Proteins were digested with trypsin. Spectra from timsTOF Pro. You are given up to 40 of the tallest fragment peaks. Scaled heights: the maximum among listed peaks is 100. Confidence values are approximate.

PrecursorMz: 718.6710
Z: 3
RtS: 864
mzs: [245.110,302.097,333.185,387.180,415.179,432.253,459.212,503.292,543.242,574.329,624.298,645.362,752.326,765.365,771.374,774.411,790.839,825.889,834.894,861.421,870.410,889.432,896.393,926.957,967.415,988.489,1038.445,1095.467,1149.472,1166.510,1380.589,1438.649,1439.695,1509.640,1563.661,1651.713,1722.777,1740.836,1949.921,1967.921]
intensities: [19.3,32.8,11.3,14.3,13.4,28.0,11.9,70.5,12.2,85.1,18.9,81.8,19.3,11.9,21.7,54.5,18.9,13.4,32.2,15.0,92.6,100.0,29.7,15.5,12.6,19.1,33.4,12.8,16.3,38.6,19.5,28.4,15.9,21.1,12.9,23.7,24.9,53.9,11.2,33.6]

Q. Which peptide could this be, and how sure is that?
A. ADDIAQTHADQVDEAAAVTGR (99%)

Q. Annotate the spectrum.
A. 333.185 [y3], 432.253 [y4], 503.292 [y5], 574.329 [y6], 645.362 [y7], 774.411 [y8], 889.432 [y9], 988.489 [y10], 1439.695 [y14], 834.894 [y16(2+)], 870.410 [y17(2+)], 926.957 [y18(2+)], 1967.921 [y19], 302.097 [b3], 415.179 [b4], 1038.445 [b10], 1166.510 [b11], 1380.589 [b13], 1509.640 [b14], 790.839 [b15(2+)], 1651.713 [b16], 1722.777 [b17], 825.889 [y16-18(2+)], 861.421 [y17-18(2+)], 1949.921 [y19-18], 1149.472 [b11-17], 1563.661 [b15-17]

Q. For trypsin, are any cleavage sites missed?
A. No missed cleavages.